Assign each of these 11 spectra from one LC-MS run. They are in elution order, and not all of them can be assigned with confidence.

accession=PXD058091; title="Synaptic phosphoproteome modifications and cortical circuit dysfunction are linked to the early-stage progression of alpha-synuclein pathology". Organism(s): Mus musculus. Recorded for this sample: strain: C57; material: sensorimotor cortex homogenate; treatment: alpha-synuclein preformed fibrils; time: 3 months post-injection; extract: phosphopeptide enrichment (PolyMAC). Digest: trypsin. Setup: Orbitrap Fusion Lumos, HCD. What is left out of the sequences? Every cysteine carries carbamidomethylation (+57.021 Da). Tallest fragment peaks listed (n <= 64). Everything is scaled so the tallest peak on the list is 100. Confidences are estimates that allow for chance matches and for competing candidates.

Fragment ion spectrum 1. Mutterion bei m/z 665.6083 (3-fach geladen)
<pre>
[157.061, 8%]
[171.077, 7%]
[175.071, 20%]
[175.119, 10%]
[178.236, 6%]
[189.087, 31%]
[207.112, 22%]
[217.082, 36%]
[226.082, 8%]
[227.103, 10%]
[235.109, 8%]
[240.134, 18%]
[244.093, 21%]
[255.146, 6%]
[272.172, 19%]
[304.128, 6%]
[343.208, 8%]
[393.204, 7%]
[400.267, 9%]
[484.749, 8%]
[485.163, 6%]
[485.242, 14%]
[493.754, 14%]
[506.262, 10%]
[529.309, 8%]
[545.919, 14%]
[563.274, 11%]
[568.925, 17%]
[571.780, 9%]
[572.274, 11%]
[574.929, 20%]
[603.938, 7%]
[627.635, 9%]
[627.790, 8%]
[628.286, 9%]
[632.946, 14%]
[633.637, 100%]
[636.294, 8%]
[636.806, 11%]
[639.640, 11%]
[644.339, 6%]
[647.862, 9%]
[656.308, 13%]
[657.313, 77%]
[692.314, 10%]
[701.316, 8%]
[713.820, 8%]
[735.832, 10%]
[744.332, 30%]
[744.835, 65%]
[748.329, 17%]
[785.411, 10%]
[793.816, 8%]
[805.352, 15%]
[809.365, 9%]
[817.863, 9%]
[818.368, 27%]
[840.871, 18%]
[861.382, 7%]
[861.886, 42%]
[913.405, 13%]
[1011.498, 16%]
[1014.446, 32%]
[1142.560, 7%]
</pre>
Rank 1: SEANS(ph)N(deam)GENPEKPGCPAR
Estimated confidence: high, 90%
Next best: n/a
Matched intensity: 29%
Bond coverage: 10 of 17
Organism: Mus musculus
Matched peaks:
<pre>
[157.061, 8%] "?"
[171.077, 7%] "?"
[175.071, 20%] "?"
[175.119, 10%] "y1+"
[178.236, 6%] "?"
[189.087, 31%] "a2+"
[207.112, 22%] "?"
[217.082, 36%] "b2+"
[226.082, 8%] "?"
[227.103, 10%] "?"
[235.109, 8%] "?"
[240.134, 18%] "?"
[244.093, 21%] "?"
[255.146, 6%] "?"
[272.172, 19%] "?"
[304.128, 6%] "?"
[343.208, 8%] "y3+"
[393.204, 7%] "y7++"
[400.267, 9%] "?"
[484.749, 8%] "?"
[485.163, 6%] "?"
[485.242, 14%] "?"
[493.754, 14%] "?"
[506.262, 10%] "y9++"
[529.309, 8%] "?"
[545.919, 14%] "?"
[563.274, 11%] "y10++"
[568.925, 17%] "?"
[571.780, 9%] "?"
[572.274, 11%] "?"
[574.929, 20%] "?"
[603.938, 7%] "?"
[627.635, 9%] "?"
[627.790, 8%] "y11++"
[628.286, 9%] "?"
[632.946, 14%] "prec-H3PO4+++"
[633.637, 100%] "?"
[636.294, 8%] "?"
[636.806, 11%] "?"
[639.640, 11%] "?"
[644.339, 6%] "?"
[647.862, 9%] "?"
[656.308, 13%] "y12++"
[657.313, 77%] "y6+"
[692.314, 10%] "?"
[701.316, 8%] "?"
[713.820, 8%] "y13++"
[735.832, 10%] "?"
[744.332, 30%] "?"
[744.835, 65%] "?"
[748.329, 17%] "y14-H3PO4++"
[785.411, 10%] "y7+"
[793.816, 8%] "?"
[805.352, 15%] "y15-H3PO4++"
[809.365, 9%] "?"
[817.863, 9%] "?"
[818.368, 27%] "?"
[840.871, 18%] "y16-H3PO4++"
[861.382, 7%] "?"
[861.886, 42%] "?"
[913.405, 13%] "?"
[1011.498, 16%] "y9+"
[1014.446, 32%] "?"
[1142.560, 7%] "?"
</pre>

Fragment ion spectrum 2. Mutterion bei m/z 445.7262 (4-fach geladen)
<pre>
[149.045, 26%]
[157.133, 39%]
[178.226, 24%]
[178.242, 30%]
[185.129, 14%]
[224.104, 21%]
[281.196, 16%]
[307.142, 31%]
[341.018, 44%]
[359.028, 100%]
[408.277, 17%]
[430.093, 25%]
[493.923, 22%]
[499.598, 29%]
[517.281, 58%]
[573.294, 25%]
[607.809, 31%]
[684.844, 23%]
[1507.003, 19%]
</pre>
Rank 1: ALKGPS(ph)PEHHKPLCK via the M+1 peak
Estimated confidence: high, 90%
Next best: n/a
Matched intensity: 37%
Bond coverage: 4 of 14
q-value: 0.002
Organism: Mus musculus
Matched peaks:
<pre>
[149.045, 26%] "?"
[157.133, 39%] "a2+"
[178.226, 24%] "?"
[178.242, 30%] "?"
[185.129, 14%] "b2+"
[224.104, 21%] "?"
[281.196, 16%] "?"
[307.142, 31%] "y2+"
[341.018, 44%] "?"
[359.028, 100%] "?"
[408.277, 17%] "?"
[430.093, 25%] "?"
[493.923, 22%] "?"
[499.598, 29%] "?"
[517.281, 58%] "y4+"
[573.294, 25%] "y9++"
[607.809, 31%] "y10-H3PO4++"
[684.844, 23%] "y12-H3PO4++"
[1507.003, 19%] "?"
</pre>

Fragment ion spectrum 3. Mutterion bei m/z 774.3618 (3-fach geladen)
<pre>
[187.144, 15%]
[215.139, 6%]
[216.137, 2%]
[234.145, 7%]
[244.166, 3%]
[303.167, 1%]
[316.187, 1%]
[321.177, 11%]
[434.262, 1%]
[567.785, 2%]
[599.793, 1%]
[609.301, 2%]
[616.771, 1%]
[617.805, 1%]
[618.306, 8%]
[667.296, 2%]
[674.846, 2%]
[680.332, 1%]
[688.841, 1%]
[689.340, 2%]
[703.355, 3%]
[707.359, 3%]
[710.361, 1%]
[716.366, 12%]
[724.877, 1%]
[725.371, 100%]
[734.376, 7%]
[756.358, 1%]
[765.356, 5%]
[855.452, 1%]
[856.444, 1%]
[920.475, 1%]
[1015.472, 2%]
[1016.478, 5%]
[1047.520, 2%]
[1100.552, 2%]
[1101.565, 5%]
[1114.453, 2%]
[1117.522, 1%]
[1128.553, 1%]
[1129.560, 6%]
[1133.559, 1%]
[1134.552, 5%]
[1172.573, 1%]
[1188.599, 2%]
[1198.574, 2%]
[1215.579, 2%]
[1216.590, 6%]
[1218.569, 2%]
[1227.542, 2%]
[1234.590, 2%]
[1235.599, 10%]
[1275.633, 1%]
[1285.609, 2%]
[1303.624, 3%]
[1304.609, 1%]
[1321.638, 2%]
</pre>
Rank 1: no confident match

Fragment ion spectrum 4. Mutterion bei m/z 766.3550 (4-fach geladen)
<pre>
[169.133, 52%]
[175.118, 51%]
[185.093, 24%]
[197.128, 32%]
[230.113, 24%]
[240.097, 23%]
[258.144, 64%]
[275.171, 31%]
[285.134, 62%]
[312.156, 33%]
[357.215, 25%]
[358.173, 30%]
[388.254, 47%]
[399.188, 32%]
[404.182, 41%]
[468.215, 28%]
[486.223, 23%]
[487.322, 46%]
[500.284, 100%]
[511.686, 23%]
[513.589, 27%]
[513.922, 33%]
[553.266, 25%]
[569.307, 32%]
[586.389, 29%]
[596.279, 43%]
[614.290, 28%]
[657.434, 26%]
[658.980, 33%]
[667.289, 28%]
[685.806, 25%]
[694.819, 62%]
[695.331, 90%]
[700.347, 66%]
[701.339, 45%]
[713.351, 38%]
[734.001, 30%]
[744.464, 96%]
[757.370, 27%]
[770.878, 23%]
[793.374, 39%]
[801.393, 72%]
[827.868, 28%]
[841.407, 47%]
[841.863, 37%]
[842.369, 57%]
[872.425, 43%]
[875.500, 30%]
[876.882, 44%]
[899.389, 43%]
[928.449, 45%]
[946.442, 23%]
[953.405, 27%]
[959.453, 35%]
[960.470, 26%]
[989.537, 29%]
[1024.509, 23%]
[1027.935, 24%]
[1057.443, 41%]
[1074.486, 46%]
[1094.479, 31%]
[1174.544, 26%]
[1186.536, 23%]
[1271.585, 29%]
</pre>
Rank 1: HFHASQCPRPTS(ph)PVSTDSNMSAVVIQK via the M+1 peak
Estimated confidence: low, 55%
Next best: HFHAS(ph)QCPRPTSPVSTDSNMSAVVIQK via the M+1 peak, very low, 25%; HFHASQCPRPT(ph)SPVSTDSNMSAVVIQK via the M+1 peak, very low, 10%
Organism: Mus musculus
Matched peaks for the leading candidate:
<pre>
[169.133, 52%] "?"
[175.118, 51%] "?"
[185.093, 24%] "?"
[197.128, 32%] "?"
[230.113, 24%] "?"
[240.097, 23%] "?"
[258.144, 64%] "y2-NH3+"
[275.171, 31%] "y2+"
[285.134, 62%] "b2+"
[312.156, 33%] "?"
[357.215, 25%] "int SAVV"
[358.173, 30%] "?"
[388.254, 47%] "y3+"
[399.188, 32%] "?"
[404.182, 41%] "b3-H2O+"
[468.215, 28%] "?"
[486.223, 23%] "?"
[487.322, 46%] "y4+"
[500.284, 100%] "?"
[511.686, 23%] "?"
[513.589, 27%] "?"
[513.922, 33%] "?"
[553.266, 25%] "?"
[569.307, 32%] "?"
[586.389, 29%] "y5+"
[596.279, 43%] "?"
[614.290, 28%] "?"
[657.434, 26%] "y6+"
[658.980, 33%] "?"
[667.289, 28%] "?"
[685.806, 25%] "?"
[694.819, 62%] "b12-H3PO4++"
[695.331, 90%] "?"
[700.347, 66%] "?"
[701.339, 45%] "?"
[713.351, 38%] "?"
[734.001, 30%] "?"
[744.464, 96%] "y7+"
[757.370, 27%] "?"
[770.878, 23%] "?"
[793.374, 39%] "?"
[801.393, 72%] "?"
[827.868, 28%] "?"
[841.407, 47%] "?"
[841.863, 37%] "b14++"
[842.369, 57%] "b14++ isotope"
[872.425, 43%] "?"
[875.500, 30%] "y8+"
[876.882, 44%] "?"
[899.389, 43%] "?"
[928.449, 45%] "?"
[946.442, 23%] "?"
[953.405, 27%] "?"
[959.453, 35%] "?"
[960.470, 26%] "?"
[989.537, 29%] "y9+"
[1024.509, 23%] "?"
[1027.935, 24%] "b18-H2O++"
[1057.443, 41%] "?"
[1074.486, 46%] "?"
[1094.479, 31%] "?"
[1174.544, 26%] "?"
[1186.536, 23%] "?"
[1271.585, 29%] "?"
</pre>

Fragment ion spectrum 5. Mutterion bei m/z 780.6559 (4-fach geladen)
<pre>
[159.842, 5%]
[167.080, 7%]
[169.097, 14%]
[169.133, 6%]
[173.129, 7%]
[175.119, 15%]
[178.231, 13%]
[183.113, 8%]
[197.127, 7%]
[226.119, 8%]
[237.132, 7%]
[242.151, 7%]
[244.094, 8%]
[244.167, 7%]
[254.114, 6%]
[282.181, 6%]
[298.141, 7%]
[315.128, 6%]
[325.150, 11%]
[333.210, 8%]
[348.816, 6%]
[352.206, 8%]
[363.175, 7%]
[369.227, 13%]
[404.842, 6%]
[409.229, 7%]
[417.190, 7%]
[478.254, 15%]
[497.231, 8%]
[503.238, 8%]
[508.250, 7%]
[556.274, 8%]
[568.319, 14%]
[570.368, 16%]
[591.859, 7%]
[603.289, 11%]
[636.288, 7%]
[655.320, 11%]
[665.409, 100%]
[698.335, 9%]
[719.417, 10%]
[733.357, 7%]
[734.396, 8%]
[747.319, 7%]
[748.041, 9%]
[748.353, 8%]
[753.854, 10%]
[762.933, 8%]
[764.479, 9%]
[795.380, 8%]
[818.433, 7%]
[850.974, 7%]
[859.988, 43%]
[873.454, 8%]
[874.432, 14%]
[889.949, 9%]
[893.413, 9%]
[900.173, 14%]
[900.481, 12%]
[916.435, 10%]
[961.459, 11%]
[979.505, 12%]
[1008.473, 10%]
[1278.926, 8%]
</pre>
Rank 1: PASS(ph)PPSQSASPVKPPSPGTPALHVPAKPPR
Estimated confidence: low, 40%
Next best: PASSPPSQSAS(ph)PVKPPSPGTPALHVPAKPPR, very low, 25%; PAS(ph)SPPSQSASPVKPPSPGTPALHVPAKPPR, very low, 15%; PASSPPSQS(ph)ASPVKPPSPGTPALHVPAKPPR, very low, 5%; something unlisted, very low, 15%
Organism: Mus musculus
Matched peaks for the leading candidate:
<pre>
[159.842, 5%] "?"
[167.080, 7%] "?"
[169.097, 14%] "b2+"
[169.133, 6%] "?"
[173.129, 7%] "?"
[175.119, 15%] "y1+"
[178.231, 13%] "?"
[183.113, 8%] "?"
[197.127, 7%] "?"
[226.119, 8%] "?"
[237.132, 7%] "?"
[242.151, 7%] "?"
[244.094, 8%] "?"
[244.167, 7%] "?"
[254.114, 6%] "?"
[282.181, 6%] "int PAL"
[298.141, 7%] "?"
[315.128, 6%] "?"
[325.150, 11%] "b4-H3PO4+"
[333.210, 8%] "y6++"
[348.816, 6%] "?"
[352.206, 8%] "?"
[363.175, 7%] "?"
[369.227, 13%] "y3+"
[404.842, 6%] "?"
[409.229, 7%] "?"
[417.190, 7%] "?"
[478.254, 15%] "?"
[497.231, 8%] "int PPSQS"
[503.238, 8%] "?"
[508.250, 7%] "?"
[556.274, 8%] "?"
[568.319, 14%] "?"
[570.368, 16%] "?"
[591.859, 7%] "y11++"
[603.289, 11%] "?"
[636.288, 7%] "?"
[655.320, 11%] "?"
[665.409, 100%] "y6+"
[698.335, 9%] "?"
[719.417, 10%] "y14++"
[733.357, 7%] "?"
[734.396, 8%] "?"
[747.319, 7%] "?"
[748.041, 9%] "?"
[748.353, 8%] "?"
[753.854, 10%] "?"
[762.933, 8%] "y15++"
[764.479, 9%] "y7+"
[795.380, 8%] "?"
[818.433, 7%] "?"
[850.974, 7%] "?"
[859.988, 43%] "y17++"
[873.454, 8%] "?"
[874.432, 14%] "?"
[889.949, 9%] "?"
[893.413, 9%] "?"
[900.173, 14%] "?"
[900.481, 12%] "?"
[916.435, 10%] "?"
[961.459, 11%] "?"
[979.505, 12%] "?"
[1008.473, 10%] "?"
[1278.926, 8%] "?"
</pre>

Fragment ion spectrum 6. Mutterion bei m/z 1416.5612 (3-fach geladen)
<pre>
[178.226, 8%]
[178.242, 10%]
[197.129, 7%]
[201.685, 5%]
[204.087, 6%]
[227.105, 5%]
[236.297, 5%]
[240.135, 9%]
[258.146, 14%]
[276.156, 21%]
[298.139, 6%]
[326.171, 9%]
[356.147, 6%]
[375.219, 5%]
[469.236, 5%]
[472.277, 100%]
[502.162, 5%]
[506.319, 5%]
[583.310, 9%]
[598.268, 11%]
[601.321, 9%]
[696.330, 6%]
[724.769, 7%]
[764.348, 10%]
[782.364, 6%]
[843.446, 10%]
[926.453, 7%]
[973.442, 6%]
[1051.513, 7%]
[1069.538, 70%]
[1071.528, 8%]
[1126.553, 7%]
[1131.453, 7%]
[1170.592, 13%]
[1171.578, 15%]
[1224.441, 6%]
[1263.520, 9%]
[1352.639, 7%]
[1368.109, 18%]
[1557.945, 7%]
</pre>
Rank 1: no reliable match

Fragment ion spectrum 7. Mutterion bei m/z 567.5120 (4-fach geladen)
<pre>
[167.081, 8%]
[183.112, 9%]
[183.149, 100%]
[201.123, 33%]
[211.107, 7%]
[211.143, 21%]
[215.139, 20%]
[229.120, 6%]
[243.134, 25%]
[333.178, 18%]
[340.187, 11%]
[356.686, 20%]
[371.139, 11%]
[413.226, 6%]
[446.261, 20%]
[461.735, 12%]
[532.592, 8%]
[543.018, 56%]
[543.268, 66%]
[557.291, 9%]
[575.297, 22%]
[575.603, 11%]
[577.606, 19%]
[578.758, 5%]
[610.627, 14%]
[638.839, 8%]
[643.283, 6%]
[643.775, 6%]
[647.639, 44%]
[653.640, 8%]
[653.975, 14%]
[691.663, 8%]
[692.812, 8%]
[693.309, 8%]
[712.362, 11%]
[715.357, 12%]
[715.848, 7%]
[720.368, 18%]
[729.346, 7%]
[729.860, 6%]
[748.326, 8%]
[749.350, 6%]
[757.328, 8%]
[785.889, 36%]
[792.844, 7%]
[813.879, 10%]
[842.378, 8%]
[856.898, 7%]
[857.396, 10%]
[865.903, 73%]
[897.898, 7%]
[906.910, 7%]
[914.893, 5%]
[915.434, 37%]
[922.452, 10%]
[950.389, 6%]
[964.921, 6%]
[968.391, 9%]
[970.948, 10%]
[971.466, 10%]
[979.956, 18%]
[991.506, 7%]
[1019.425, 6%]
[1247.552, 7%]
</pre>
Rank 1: PIEVCMYREPS(ph)LHEIGEK
Estimated confidence: high, 95%
Next best: n/a
Matched intensity: 66%
Bond coverage: 8 of 17
Organism: Mus musculus
Matched peaks:
<pre>
[167.081, 8%] "?"
[183.112, 9%] "?"
[183.149, 100%] "a2+"
[201.123, 33%] "int EV-CO"
[211.107, 7%] "int EV-H2O"
[211.143, 21%] "b2+"
[215.139, 20%] "int IE-CO"
[229.120, 6%] "int EV"
[243.134, 25%] "int IE"
[333.178, 18%] "y3+"
[340.187, 11%] "b3+"
[356.686, 20%] "y6++"
[371.139, 11%] "?"
[413.226, 6%] "y7++"
[446.261, 20%] "y4+"
[461.735, 12%] "?"
[532.592, 8%] "?"
[543.018, 56%] "prec-H3PO4++++"
[543.268, 66%] "prec-H3PO4++++ isotope"
[557.291, 9%] "y5-H2O+"
[575.297, 22%] "y5+"
[575.603, 11%] "?"
[577.606, 19%] "?"
[578.758, 5%] "?"
[610.627, 14%] "?"
[638.839, 8%] "y11-H3PO4++"
[643.283, 6%] "y15+++"
[643.775, 6%] "?"
[647.639, 44%] "?"
[653.640, 8%] "?"
[653.975, 14%] "?"
[691.663, 8%] "?"
[692.812, 8%] "?"
[693.309, 8%] "?"
[712.362, 11%] "y6+"
[715.357, 12%] "?"
[715.848, 7%] "?"
[720.368, 18%] "y12-H3PO4++"
[729.346, 7%] "b12-H3PO4++"
[729.860, 6%] "?"
[748.326, 8%] "?"
[749.350, 6%] "?"
[757.328, 8%] "int PS(ph)LHEI"
[785.889, 36%] "y13-H3PO4++"
[792.844, 7%] "?"
[813.879, 10%] "?"
[842.378, 8%] "?"
[856.898, 7%] "?"
[857.396, 10%] "?"
[865.903, 73%] "y14-H3PO4++"
[897.898, 7%] "?"
[906.910, 7%] "?"
[914.893, 5%] "y14++"
[915.434, 37%] "y15-H3PO4++"
[922.452, 10%] "?"
[950.389, 6%] "?"
[964.921, 6%] "?"
[968.391, 9%] "?"
[970.948, 10%] "?"
[971.466, 10%] "?"
[979.956, 18%] "y16-H3PO4++"
[991.506, 7%] "y9-H3PO4+"
[1019.425, 6%] "?"
[1247.552, 7%] "?"
</pre>

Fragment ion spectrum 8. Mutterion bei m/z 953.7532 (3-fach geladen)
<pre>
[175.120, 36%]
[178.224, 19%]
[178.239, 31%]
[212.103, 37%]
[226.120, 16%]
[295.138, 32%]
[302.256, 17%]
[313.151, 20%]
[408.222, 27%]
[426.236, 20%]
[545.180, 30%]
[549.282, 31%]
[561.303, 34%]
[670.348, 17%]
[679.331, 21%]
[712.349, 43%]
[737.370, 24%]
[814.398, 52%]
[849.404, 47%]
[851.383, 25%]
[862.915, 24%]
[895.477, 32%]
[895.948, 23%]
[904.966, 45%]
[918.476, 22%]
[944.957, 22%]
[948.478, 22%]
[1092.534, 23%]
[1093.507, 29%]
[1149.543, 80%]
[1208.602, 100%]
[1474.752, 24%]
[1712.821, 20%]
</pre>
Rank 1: LPNTYPNS(ph)PS(ph)PGPGGLGGSVHYATMAR via the M+1 peak
Estimated confidence: moderate, 80%
Next best: something unlisted, very low, 20%
Matched peaks:
<pre>
[175.120, 36%] "y1+"
[178.224, 19%] "?"
[178.239, 31%] "?"
[212.103, 37%] "int GPG"
[226.120, 16%] "?"
[295.138, 32%] "int PNT-H2O"
[302.256, 17%] "?"
[313.151, 20%] "int PNT"
[408.222, 27%] "b4-H2O+"
[426.236, 20%] "b4+"
[545.180, 30%] "?"
[549.282, 31%] "y5+"
[561.303, 34%] "?"
[670.348, 17%] "?"
[679.331, 21%] "?"
[712.349, 43%] "y6+"
[737.370, 24%] "y15++"
[814.398, 52%] "y17++"
[849.404, 47%] "y7+"
[851.383, 25%] "?"
[862.915, 24%] "?"
[895.477, 32%] "?"
[895.948, 23%] "?"
[904.966, 45%] "?"
[918.476, 22%] "?"
[944.957, 22%] "?"
[948.478, 22%] "y8+"
[1092.534, 23%] "y10+"
[1093.507, 29%] "?"
[1149.543, 80%] "y11+"
[1208.602, 100%] "?"
[1474.752, 24%] "?"
[1712.821, 20%] "?"
</pre>

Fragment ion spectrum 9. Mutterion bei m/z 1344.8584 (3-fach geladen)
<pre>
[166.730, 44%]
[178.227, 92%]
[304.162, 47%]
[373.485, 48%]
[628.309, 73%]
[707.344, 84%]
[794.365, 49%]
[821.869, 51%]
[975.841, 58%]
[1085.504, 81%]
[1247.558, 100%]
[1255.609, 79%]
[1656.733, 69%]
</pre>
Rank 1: LRNEDYHDY(ph)S(ph)STDVS(ph)PEESPSEGLGSFSPGSYQR
Estimated confidence: very low, 20%
Next best: LRNEDYHDY(ph)S(ph)STDVSPEES(ph)PSEGLGSFSPGSYQR, very low, 10%; something unlisted, moderate, 70%
Matched peaks for the leading candidate:
<pre>
[166.730, 44%] "?"
[178.227, 92%] "?"
[304.162, 47%] "?"
[373.485, 48%] "?"
[628.309, 73%] "b5+"
[707.344, 84%] "y6+"
[794.365, 49%] "y7+"
[821.869, 51%] "?"
[975.841, 58%] "?"
[1085.504, 81%] "y10+"
[1247.558, 100%] "?"
[1255.609, 79%] "y12+"
[1656.733, 69%] "?"
</pre>

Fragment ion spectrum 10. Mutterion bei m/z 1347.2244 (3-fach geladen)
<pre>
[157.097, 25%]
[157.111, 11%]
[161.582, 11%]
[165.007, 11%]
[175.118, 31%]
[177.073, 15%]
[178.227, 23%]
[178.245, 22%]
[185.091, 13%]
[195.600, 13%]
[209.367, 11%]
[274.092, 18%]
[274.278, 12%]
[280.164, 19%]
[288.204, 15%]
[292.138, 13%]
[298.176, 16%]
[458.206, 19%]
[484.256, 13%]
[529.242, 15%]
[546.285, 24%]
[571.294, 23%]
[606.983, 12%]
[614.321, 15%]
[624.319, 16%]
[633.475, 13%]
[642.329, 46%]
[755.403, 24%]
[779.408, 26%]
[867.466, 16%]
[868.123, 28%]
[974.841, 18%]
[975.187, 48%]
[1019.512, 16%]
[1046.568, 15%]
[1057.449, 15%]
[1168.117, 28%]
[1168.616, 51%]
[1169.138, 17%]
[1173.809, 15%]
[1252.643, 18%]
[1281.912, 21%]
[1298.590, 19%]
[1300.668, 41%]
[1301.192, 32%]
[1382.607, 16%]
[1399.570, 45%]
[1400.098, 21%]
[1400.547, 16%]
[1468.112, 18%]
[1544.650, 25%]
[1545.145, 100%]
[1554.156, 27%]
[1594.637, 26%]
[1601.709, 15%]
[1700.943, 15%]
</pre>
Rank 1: SPLCLALPGHPGALEGRPEEDEDTEDS(ph)EES(ph)DEELR via the M+1 peak
Estimated confidence: low, 55%
Next best: SPLCLALPGHPGALEGRPEEDEDT(ph)EDS(ph)EESDEELR via the M+1 peak, very low, 20%; SPLCLALPGHPGALEGRPEEDEDT(ph)EDSEES(ph)DEELR via the M+1 peak, very low, 15%
Organism: Mus musculus
Matched peaks for the leading candidate:
<pre>
[157.097, 25%] "a2+"
[157.111, 11%] "?"
[161.582, 11%] "?"
[165.007, 11%] "?"
[175.118, 31%] "y1+"
[177.073, 15%] "?"
[178.227, 23%] "?"
[178.245, 22%] "?"
[185.091, 13%] "b2+"
[195.600, 13%] "?"
[209.367, 11%] "?"
[274.092, 18%] "?"
[274.278, 12%] "?"
[280.164, 19%] "b3-H2O+"
[288.204, 15%] "y2+"
[292.138, 13%] "int PGH"
[298.176, 16%] "b3+"
[458.206, 19%] "b4+"
[484.256, 13%] "int PLCL"
[529.242, 15%] "?"
[546.285, 24%] "y4+"
[571.294, 23%] "b5+"
[606.983, 12%] "?"
[614.321, 15%] "?"
[624.319, 16%] "b6-H2O+"
[633.475, 13%] "?"
[642.329, 46%] "b6+"
[755.403, 24%] "b7+"
[779.408, 26%] "?"
[867.466, 16%] "?"
[868.123, 28%] "?"
[974.841, 18%] "?"
[975.187, 48%] "?"
[1019.512, 16%] "?"
[1046.568, 15%] "?"
[1057.449, 15%] "?"
[1168.117, 28%] "?"
[1168.616, 51%] "?"
[1169.138, 17%] "?"
[1173.809, 15%] "?"
[1252.643, 18%] "?"
[1281.912, 21%] "?"
[1298.590, 19%] "?"
[1300.668, 41%] "?"
[1301.192, 32%] "?"
[1382.607, 16%] "?"
[1399.570, 45%] "y24-H3PO4++"
[1400.098, 21%] "?"
[1400.547, 16%] "?"
[1468.112, 18%] "b27-H2O++"
[1544.650, 25%] "?"
[1545.145, 100%] "?"
[1554.156, 27%] "?"
[1594.637, 26%] "?"
[1601.709, 15%] "?"
[1700.943, 15%] "?"
</pre>

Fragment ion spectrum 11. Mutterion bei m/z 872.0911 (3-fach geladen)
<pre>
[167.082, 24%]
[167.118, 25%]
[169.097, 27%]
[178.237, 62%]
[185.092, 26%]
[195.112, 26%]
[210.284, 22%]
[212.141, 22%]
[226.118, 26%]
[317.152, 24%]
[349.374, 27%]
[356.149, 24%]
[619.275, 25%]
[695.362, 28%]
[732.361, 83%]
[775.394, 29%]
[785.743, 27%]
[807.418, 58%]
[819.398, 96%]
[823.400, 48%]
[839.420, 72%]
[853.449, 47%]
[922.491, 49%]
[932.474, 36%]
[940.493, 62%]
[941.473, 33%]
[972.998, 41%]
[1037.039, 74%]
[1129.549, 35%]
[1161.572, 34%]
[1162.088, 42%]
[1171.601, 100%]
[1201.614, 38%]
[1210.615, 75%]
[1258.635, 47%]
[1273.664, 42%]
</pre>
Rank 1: KS(ph)SVDLSQVSMLSPAALSPASSSQR via the M+1 peak
Estimated confidence: very low, 20%
Next best: KSSVDLS(ph)QVSMLSPAALSPASSSQR via the M+1 peak, very low, 15%; KSS(ph)VDLSQVSMLSPAALSPASSSQR via the M+1 peak, very low, 15%; KSSVDLSQVS(ph)MLSPAALSPASSSQR via the M+1 peak, very low, 10%; something unlisted, low, 40%
Matched peaks for the leading candidate:
<pre>
[167.082, 24%] "?"
[167.118, 25%] "?"
[169.097, 27%] "?"
[178.237, 62%] "?"
[185.092, 26%] "?"
[195.112, 26%] "?"
[210.284, 22%] "?"
[212.141, 22%] "?"
[226.118, 26%] "?"
[317.152, 24%] "?"
[349.374, 27%] "?"
[356.149, 24%] "?"
[619.275, 25%] "?"
[695.362, 28%] "?"
[732.361, 83%] "y7+"
[775.394, 29%] "?"
[785.743, 27%] "?"
[807.418, 58%] "?"
[819.398, 96%] "y8+"
[823.400, 48%] "?"
[839.420, 72%] "?"
[853.449, 47%] "?"
[922.491, 49%] "?"
[932.474, 36%] "y9+"
[940.493, 62%] "?"
[941.473, 33%] "?"
[972.998, 41%] "?"
[1037.039, 74%] "?"
[1129.549, 35%] "?"
[1161.572, 34%] "?"
[1162.088, 42%] "?"
[1171.601, 100%] "y12+"
[1201.614, 38%] "?"
[1210.615, 75%] "?"
[1258.635, 47%] "y13+"
[1273.664, 42%] "?"
</pre>